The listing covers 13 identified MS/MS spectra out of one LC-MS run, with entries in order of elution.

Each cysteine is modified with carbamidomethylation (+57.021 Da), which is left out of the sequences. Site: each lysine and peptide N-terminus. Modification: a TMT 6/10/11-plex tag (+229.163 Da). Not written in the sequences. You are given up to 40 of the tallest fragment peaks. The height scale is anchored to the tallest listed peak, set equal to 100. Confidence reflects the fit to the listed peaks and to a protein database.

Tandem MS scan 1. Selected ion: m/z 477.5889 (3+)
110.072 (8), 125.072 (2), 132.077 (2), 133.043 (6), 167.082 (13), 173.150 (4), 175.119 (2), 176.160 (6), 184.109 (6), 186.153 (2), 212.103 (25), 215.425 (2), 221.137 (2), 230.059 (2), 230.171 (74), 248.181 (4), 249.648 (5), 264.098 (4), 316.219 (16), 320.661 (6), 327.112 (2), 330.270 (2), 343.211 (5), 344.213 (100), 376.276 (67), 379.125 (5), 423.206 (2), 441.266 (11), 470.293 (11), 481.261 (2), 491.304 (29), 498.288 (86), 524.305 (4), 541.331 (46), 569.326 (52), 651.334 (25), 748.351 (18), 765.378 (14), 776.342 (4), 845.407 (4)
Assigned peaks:
  376.276 y1
  491.304 y2
  651.334 y3
  765.378 y4
  344.213 b1
  441.266 b2
  498.288 b3
  569.326 b4
  748.351 y4-NH3
  845.407 y5-NH3
  423.206 y5-NH3^2+
  481.261 b3-NH3
  316.219 a1
  470.293 a3
  541.331 a4
  184.109 internal PN-CO
  212.103 internal PN
  133.043 immonium C(cam)
  230.171 intact tag
Top hit: NPGAPNCDK
Match probability: 0.99
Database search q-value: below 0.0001

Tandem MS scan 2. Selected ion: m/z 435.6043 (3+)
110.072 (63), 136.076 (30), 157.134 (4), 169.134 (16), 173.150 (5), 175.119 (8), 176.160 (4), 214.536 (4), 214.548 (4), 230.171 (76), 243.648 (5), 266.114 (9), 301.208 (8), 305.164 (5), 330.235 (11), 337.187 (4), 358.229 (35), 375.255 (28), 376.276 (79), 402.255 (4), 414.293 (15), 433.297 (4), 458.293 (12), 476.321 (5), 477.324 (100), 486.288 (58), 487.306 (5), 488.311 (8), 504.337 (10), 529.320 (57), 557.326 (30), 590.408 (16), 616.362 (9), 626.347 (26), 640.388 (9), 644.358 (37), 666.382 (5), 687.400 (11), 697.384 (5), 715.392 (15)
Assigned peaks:
  376.276 y1
  477.324 y2
  590.408 y3
  358.229 b1
  486.288 b2
  557.326 b3
  644.358 b4
  715.392 b5
  626.347 b4-H2O
  697.384 b5-H2O
  330.235 a1
  458.293 a2
  616.362 a4
  687.400 a5
  230.171 intact tag
Top hit: QQASAITK
Match probability: 0.99
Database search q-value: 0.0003

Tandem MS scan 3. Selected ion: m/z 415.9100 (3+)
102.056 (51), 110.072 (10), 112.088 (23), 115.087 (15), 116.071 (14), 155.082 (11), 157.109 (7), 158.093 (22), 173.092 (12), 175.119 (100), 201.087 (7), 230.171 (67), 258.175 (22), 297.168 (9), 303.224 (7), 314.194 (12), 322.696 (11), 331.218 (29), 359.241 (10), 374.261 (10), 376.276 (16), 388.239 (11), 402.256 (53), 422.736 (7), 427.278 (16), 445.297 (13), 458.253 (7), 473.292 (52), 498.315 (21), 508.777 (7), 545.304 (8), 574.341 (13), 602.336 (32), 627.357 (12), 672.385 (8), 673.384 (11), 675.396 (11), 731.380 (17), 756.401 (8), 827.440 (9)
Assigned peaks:
  175.119 y1
  258.175 y4^2+
  322.696 y5^2+
  422.736 y7^2+
  458.253 y8^2+
  331.218 b1
  402.256 b2
  473.292 b3
  602.336 b4
  731.380 b5
  157.109 y1-H2O
  158.093 y1-NH3
  314.194 y2-NH3
  427.278 y3-NH3
  498.315 y4-NH3
  627.357 y5-NH3
  756.401 y6-NH3
  827.440 y7-NH3
  303.224 a1
  374.261 a2
  445.297 a3
  574.341 a4
  173.092 internal AE-CO
  201.087 internal AE
  102.056 immonium E
  112.088 immonium R-NH3
  230.171 intact tag
Top hit: TAAEEALRR
Match probability: 0.99
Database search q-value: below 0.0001

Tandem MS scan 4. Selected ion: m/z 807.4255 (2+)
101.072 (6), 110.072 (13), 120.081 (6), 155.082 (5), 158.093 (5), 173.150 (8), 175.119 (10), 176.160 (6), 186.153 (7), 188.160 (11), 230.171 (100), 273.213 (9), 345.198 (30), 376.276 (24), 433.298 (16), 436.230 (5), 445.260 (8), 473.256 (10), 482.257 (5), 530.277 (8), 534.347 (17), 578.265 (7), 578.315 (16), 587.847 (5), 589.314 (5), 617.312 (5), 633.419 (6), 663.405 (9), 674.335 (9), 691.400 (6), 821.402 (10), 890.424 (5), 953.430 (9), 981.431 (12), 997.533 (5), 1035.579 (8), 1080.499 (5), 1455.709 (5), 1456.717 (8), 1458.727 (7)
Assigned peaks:
  376.276 y1
  433.298 y2
  534.347 y3
  633.419 y4
  997.533 y7
  345.198 b1
  473.256 b2
  530.277 b3
  617.312 b4
  674.335 b5
  821.402 b6
  981.431 b7
  1080.499 b8
  445.260 a2
  589.314 a4
  953.430 a7
  101.072 immonium Q
  120.081 immonium F
  230.171 intact tag
Top hit: DQGSGFCVTGK
Match probability: 0.99
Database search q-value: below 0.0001

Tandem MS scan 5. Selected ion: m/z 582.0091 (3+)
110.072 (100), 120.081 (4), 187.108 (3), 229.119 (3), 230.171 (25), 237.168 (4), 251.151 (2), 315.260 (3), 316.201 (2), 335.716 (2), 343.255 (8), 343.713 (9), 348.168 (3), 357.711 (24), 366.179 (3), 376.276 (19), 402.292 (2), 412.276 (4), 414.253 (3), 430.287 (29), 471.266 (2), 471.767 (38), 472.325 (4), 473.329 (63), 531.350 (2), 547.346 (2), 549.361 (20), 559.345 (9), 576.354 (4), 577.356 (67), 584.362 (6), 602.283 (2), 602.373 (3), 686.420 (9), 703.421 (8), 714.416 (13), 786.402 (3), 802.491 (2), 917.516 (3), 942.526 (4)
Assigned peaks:
  376.276 y1
  473.329 y2
  237.168 y2^2+
  602.373 y3
  703.421 y4
  802.491 y5
  917.516 y6
  343.255 b1
  430.287 b2
  577.356 b3
  714.416 b4
  357.711 b4^2+
  414.253 b5^2+
  942.526 b6
  471.767 b6^2+
  584.362 y3-H2O
  412.276 b2-H2O
  559.345 b3-H2O
  315.260 a1
  402.292 a2
  549.361 a3
  686.420 a4
  229.119 internal LD
  251.151 internal HL
  366.179 internal HLD
  110.072 immonium H
  120.081 immonium F
  230.171 intact tag
Top hit: LSFHLDVTEPK
Match probability: 0.99
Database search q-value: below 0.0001

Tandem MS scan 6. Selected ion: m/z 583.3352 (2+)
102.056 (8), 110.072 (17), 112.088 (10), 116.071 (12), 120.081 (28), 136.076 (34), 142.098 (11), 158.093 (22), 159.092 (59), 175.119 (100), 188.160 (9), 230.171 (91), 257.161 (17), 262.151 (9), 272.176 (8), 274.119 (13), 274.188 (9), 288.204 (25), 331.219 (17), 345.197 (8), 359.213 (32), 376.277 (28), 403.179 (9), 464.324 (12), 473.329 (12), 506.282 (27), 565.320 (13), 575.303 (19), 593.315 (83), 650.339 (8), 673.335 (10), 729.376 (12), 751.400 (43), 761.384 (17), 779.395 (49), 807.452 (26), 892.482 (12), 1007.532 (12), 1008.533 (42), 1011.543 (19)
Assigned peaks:
  175.119 y1
  274.188 y2
  807.452 y6
  359.213 b1
  506.282 b2
  593.315 b3
  779.395 b4
  892.482 b5
  158.093 y1-NH3
  257.161 y2-NH3
  575.303 b3-H2O
  761.384 b4-H2O
  331.219 a1
  565.320 a3
  751.400 a4
  274.119 internal SW
  102.056 immonium E
  112.088 immonium R-NH3
  120.081 immonium F
  159.092 immonium W
  230.171 intact tag
Top hit: EFSWIVR
Match probability: 0.99
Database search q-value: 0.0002

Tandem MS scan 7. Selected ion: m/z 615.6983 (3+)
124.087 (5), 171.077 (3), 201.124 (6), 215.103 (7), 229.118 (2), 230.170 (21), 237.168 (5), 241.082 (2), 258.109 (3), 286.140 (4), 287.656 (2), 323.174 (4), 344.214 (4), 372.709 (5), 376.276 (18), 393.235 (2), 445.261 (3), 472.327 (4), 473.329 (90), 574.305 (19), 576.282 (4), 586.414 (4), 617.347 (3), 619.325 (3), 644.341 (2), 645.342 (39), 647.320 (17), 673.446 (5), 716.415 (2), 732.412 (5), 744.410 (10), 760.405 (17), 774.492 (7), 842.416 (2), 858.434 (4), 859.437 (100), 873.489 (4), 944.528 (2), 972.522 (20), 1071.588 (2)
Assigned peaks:
  376.276 y1
  473.329 y2
  237.168 y2^2+
  586.414 y3
  673.446 y4
  774.492 y5
  344.214 b1
  445.261 b2
  574.305 b3
  645.342 b4
  744.410 b5
  859.437 b6
  972.522 b7
  1071.588 b8
  842.416 b6-NH3
  617.347 a4
  716.415 a5
  944.528 a7
  201.124 internal VT
  215.103 internal VD
  229.118 internal DL
  286.140 internal AVD
  230.170 intact tag
Top hit: NTEAVDLVTSLPK
Match probability: 0.99
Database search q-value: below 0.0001

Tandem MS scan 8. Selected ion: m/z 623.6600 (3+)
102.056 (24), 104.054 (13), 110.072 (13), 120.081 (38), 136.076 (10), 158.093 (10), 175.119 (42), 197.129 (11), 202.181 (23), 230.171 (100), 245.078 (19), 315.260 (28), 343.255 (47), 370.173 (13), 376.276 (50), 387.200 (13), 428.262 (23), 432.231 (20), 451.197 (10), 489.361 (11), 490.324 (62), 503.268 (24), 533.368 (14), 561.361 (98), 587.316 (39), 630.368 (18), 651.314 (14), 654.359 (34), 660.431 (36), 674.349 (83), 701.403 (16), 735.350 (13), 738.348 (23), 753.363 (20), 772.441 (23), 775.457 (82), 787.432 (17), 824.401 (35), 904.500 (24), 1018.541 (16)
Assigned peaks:
  175.119 y1
  451.197 y3
  651.314 y5
  738.348 y6
  343.255 b1
  490.324 b2
  561.361 b3
  660.431 b4
  775.457 b5
  904.500 b6
  1018.541 b7
  158.093 y1-NH3
  387.200 y3-CH4SO
  587.316 y5-CH4SO
  674.349 y6-CH4SO
  787.432 y7-CH4SO
  315.260 a1
  533.368 a3
  245.078 internal DE
  102.056 immonium E
  104.054 immonium M
  120.081 immonium F
  230.171 intact tag
Top hit: IFAVDENLSSIM(ox)ER
Match probability: 0.99
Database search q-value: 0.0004

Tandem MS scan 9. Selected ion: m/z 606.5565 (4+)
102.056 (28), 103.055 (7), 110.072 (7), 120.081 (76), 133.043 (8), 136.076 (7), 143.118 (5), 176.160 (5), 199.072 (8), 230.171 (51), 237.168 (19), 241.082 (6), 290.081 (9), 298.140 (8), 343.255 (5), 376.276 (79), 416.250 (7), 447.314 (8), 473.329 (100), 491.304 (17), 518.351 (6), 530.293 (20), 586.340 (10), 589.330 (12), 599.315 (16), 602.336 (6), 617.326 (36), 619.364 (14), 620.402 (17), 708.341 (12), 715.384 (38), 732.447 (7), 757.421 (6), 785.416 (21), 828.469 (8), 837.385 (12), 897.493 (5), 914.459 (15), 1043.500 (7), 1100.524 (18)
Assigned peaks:
  376.276 y1
  473.329 y2
  237.168 y2^2+
  620.402 y3
  416.250 b1
  530.293 b2
  617.326 b3
  785.416 b5
  914.459 b6
  1043.500 b7
  1100.524 b8
  599.315 b3-H2O
  589.330 a3
  757.421 a5
  290.081 internal CE
  298.140 internal PAE
  102.056 immonium E
  120.081 immonium F
  133.043 immonium C(cam)
  230.171 intact tag
Top hit: WNSPAEEGLSDCEVFPK
Match probability: 0.99
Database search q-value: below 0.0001

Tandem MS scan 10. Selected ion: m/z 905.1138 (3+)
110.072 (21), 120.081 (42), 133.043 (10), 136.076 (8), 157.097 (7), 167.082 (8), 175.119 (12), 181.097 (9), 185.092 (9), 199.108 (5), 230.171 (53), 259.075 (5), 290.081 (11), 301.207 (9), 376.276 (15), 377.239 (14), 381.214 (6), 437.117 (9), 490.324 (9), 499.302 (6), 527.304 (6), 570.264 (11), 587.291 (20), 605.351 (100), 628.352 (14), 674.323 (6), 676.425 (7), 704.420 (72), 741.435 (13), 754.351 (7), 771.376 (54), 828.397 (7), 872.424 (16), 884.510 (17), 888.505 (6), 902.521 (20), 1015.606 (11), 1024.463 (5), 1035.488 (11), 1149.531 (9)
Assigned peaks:
  175.119 y1
  587.291 y5
  674.323 y6
  771.376 y7
  872.424 y8
  1035.488 y9
  1149.531 y10
  377.239 b1
  490.324 b2
  605.351 b3
  704.420 b4
  902.521 b6
  1015.606 b7
  570.264 y5-NH3
  754.351 y7-NH3
  884.510 b6-H2O
  676.425 a4
  157.097 internal PS-CO
  167.082 internal PS-H2O
  181.097 internal PT-H2O
  185.092 internal PS
  199.108 internal PT
  290.081 internal CE
  437.117 internal CEM(ox)
  120.081 immonium F
  133.043 immonium C(cam)
  136.076 immonium Y
  230.171 intact tag
Top hit: FIDVPTLCEM(ox)LNYTPSPSNNR
Match probability: 0.99
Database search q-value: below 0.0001

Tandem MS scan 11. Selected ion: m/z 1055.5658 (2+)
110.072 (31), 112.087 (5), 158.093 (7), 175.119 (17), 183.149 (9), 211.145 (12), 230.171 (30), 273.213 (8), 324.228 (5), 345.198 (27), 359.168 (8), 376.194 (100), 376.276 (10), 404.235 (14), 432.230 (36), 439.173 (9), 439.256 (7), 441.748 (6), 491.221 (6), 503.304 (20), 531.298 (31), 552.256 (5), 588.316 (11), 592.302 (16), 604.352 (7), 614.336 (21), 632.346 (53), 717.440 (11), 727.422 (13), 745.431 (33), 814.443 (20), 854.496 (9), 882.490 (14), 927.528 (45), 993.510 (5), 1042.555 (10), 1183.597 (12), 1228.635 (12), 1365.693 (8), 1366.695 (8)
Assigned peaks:
  175.119 y1
  376.194 y4
  491.221 y5
  814.443 y8
  927.528 y9
  1042.555 y10
  1228.635 y11
  1365.693 y12
  345.198 b1
  432.230 b2
  531.298 b3
  632.346 b4
  745.431 b5
  882.490 b6
  1183.597 b8
  592.302 b8^2+
  158.093 y1-NH3
  359.168 y4-NH3
  614.336 b4-H2O
  727.422 b5-H2O
  404.235 a2
  503.304 a3
  604.352 a4
  717.440 a5
  854.496 a6
  183.149 internal LP-CO
  211.145 internal LP
  324.228 internal LPL
  439.173 internal HWD
  439.256 internal DLPL
  552.256 internal LHWD
  110.072 immonium H
  112.087 immonium R-NH3
  230.171 intact tag
  1366.695 y12 13C
Top hit: DSVTLHWDLPLIDGGSR
Match probability: 0.99
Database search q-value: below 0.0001

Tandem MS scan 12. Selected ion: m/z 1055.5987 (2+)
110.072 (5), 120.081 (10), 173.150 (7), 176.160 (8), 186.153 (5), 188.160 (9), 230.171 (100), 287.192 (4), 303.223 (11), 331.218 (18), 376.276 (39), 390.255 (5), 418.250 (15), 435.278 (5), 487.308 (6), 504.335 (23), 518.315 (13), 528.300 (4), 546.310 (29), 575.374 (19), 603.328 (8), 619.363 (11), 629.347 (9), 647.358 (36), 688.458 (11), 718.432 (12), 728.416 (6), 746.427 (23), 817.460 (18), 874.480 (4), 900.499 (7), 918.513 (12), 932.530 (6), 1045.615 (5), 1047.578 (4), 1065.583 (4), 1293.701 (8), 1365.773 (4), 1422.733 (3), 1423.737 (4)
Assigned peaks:
  376.276 y1
  504.335 y2
  575.374 y3
  688.458 y4
  932.530 y6
  1045.615 y7
  331.218 b1
  418.250 b2
  546.310 b3
  647.358 b4
  746.427 b5
  817.460 b6
  918.513 b7
  1065.583 b8
  1293.701 b10
  1422.733 b11
  487.308 y2-NH3
  528.300 b3-H2O
  629.347 b4-H2O
  728.416 b5-H2O
  900.499 b7-H2O
  1047.578 b8-H2O
  303.223 a1
  390.255 a2
  518.315 a3
  619.363 a4
  718.432 a5
  120.081 immonium F
  230.171 intact tag
  1423.737 b11 13C
Top hit: TSQTVATFLDELAQK
Match probability: 0.99
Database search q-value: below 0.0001

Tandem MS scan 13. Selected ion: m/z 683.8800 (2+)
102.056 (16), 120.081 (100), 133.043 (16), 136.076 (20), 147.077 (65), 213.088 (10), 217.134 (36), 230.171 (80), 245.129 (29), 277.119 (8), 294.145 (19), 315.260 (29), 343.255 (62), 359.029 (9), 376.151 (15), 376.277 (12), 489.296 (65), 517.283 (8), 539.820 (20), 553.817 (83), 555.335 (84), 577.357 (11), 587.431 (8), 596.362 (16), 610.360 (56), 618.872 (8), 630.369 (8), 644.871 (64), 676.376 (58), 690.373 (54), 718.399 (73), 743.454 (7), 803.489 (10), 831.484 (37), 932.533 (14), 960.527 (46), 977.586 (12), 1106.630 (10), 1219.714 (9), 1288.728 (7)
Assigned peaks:
  147.077 y1
  294.145 y2
  343.255 b1
  555.335 b3
  718.399 b4
  831.484 b5
  960.527 b6
  277.119 y2-NH3
  315.260 a1
  803.489 a5
  932.533 a6
  213.088 internal PD
  376.151 internal PDY
  102.056 immonium E
  120.081 immonium F
  136.076 immonium Y
  230.171 intact tag
Top hit: LPDYLELFQ
Match probability: 0.99
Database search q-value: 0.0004

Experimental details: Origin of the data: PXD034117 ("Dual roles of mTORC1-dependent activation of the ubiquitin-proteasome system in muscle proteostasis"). Species sampled: Mus musculus. Proteomics of mouse muscle with chronic mTORC1 stimulation through muscle-specific Tsc1 deletion, with or without PKB/Akt stimulation, compared with controls. The study tests how mTORC1 drives ubiquitin-proteasome system stimulation and muscle atrophy. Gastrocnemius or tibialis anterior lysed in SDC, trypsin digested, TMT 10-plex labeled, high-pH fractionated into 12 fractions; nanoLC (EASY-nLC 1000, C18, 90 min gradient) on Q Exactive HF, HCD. Experimental condition: material: skeletal muscle. Proteins were subjected to digestion with trypsin. Run on Q Exactive HF.